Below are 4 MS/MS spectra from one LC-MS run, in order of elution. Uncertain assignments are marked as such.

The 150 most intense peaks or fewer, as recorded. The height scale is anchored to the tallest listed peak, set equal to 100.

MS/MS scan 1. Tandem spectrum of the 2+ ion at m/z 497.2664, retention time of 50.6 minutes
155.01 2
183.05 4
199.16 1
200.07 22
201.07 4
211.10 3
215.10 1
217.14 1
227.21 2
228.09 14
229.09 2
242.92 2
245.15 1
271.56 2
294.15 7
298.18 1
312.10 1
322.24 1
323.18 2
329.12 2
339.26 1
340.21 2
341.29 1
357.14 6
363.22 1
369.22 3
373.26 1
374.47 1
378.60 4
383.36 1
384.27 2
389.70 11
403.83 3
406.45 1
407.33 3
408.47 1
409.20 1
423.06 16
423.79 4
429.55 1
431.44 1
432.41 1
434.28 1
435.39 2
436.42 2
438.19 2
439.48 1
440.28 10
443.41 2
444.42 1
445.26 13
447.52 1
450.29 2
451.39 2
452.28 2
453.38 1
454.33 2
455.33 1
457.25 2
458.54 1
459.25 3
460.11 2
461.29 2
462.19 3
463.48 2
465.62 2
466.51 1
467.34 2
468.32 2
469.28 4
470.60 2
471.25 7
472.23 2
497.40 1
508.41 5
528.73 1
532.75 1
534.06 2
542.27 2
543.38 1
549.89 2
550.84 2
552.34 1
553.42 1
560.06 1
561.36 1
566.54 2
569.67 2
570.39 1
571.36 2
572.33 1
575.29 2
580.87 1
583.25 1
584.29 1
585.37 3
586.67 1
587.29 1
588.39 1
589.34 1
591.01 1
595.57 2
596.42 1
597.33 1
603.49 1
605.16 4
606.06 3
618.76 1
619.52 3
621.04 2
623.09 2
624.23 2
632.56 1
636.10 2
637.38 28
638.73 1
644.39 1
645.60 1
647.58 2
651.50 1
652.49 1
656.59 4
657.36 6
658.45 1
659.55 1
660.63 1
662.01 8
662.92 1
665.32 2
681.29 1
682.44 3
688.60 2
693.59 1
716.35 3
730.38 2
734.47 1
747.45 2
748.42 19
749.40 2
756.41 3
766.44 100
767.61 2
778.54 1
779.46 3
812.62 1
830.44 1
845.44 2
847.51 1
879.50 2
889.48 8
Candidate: NLEETIFK (prob. 95%)
Modified residues: none; Backbone bonds with an ion: 6 of 7
Assignments:
200.07,a2
211.10,b2-NH3
228.09,b2
294.15,y2
340.21,b3-NH3
357.14,b3
407.33,y3
408.47,y3+i
440.28,y7^2
469.28,b4-NH3
508.41,y4
637.38,y5
748.42,y6-H2O
766.44,y6
767.61,y6+i
879.50,y7

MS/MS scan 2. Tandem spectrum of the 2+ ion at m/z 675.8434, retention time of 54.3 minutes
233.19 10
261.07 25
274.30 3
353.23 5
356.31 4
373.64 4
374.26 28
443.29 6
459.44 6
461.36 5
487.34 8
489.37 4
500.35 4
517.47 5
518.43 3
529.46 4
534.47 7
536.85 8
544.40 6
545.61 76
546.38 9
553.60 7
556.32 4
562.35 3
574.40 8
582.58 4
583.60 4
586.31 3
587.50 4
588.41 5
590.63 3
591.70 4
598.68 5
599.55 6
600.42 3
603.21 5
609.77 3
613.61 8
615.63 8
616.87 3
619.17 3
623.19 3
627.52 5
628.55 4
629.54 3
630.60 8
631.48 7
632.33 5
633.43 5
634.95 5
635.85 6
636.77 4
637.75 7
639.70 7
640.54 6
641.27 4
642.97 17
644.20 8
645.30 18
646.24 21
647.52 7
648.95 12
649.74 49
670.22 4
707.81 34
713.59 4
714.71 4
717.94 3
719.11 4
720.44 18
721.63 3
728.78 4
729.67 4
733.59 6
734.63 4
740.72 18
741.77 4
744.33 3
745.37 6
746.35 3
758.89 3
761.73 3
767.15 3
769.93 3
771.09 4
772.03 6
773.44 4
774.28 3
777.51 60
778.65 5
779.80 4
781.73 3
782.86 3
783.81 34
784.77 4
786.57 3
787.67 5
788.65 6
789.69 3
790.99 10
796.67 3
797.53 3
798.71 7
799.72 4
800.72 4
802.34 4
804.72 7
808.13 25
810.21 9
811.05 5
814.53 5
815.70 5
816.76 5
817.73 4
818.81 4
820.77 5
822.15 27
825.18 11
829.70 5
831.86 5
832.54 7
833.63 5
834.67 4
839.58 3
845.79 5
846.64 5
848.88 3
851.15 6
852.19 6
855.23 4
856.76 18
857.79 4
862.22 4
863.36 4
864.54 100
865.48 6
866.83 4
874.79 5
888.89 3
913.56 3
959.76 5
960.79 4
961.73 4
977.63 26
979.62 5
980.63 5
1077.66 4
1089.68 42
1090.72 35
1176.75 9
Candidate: MELLSGGEM[+15.9949]LVR (prob. 98%)
Modified residues: oxidation on M9; Backbone bonds with an ion: 8 of 11
Assignments:
233.19,a2
261.07,b2
274.30,y2
356.31,b3-H2O
374.26,b3
487.34,b4
534.47,y4
536.85,y10-H2O^2
574.40,b5
720.44,y6
721.63,y6+i
777.51,y7
778.65,y7+i
864.54,y8
865.48,y8+i
977.63,y9
1077.66,b10
1090.72,y10
1176.75,b11

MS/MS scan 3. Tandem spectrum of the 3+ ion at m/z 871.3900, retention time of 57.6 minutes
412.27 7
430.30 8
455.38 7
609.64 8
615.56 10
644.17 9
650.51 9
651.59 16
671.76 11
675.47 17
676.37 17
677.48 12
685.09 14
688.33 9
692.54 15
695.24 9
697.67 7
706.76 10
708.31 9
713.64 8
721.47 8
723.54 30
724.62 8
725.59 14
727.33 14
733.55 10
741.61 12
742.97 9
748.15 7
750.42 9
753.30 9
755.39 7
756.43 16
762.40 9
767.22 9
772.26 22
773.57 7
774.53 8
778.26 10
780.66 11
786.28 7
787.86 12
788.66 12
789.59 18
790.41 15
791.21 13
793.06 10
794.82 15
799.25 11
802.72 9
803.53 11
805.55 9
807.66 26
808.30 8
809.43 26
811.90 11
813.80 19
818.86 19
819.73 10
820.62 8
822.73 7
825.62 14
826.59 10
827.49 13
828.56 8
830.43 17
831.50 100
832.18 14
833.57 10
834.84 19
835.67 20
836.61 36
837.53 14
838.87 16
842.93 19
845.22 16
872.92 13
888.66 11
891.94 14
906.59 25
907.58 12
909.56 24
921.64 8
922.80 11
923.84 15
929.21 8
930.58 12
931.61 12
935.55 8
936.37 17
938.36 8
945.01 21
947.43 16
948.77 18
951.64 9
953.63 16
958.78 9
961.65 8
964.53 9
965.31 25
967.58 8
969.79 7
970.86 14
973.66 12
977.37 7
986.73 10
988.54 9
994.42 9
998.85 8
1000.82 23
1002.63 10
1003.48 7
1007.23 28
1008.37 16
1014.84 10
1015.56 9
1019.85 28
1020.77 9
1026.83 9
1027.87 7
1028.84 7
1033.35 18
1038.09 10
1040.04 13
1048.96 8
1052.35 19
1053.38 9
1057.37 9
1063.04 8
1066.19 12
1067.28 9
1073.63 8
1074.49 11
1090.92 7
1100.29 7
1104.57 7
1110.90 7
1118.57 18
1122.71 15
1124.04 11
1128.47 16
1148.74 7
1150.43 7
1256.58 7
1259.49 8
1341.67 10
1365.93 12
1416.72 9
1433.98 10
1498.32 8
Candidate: no peptide assigned

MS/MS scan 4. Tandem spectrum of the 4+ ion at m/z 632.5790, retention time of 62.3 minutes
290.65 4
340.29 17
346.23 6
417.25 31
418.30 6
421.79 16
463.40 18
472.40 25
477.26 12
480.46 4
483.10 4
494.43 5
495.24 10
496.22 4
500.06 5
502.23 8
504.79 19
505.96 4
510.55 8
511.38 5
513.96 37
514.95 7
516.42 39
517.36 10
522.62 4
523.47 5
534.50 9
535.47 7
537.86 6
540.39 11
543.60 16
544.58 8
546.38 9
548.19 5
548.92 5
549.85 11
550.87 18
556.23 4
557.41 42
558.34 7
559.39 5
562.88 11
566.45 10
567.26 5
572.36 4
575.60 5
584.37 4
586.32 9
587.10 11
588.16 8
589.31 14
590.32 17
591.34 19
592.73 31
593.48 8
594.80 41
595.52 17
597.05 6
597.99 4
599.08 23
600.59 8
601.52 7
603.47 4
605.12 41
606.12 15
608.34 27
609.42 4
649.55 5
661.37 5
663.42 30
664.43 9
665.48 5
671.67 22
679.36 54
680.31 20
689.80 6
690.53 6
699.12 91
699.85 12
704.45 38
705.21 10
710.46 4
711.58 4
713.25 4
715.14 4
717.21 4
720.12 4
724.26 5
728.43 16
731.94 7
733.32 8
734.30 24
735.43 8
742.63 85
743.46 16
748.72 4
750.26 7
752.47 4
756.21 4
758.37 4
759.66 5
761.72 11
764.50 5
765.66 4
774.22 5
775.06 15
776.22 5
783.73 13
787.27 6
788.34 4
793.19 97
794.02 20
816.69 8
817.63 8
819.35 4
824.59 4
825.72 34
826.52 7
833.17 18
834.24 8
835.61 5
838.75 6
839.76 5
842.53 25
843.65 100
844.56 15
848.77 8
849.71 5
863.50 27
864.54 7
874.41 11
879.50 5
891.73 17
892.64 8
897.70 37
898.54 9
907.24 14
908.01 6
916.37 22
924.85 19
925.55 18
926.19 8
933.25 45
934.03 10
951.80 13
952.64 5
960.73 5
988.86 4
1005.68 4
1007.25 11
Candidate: HAQGTIAYTTSPVHTIDAFVAQAK (prob. 99%)
Modified residues: none; Backbone bonds with an ion: 12 of 23
Assignments:
340.29,b7^2
346.23,y3
417.25,y4
418.30,y4+i
421.79,b8^2
472.40,b9^2
477.26,b5-H2O
495.24,b5
496.22,b5+i
516.42,y5
517.36,y5+i
566.45,b11^2
590.32,b6-H2O
591.34,b6-NH3
608.34,b6
609.42,b6+i
661.37,b7-H2O
663.42,y6
679.36,b7
680.31,b7+i
699.12,y13^2
704.45,b20^3
742.63,y14^2
793.19,y15^2
843.65,y16^2
897.70,b17^2
933.25,b18^2

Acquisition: The enzyme used for digestion was trypsin. Fragments were measured at unit resolution, so match them within 0.5 m/z.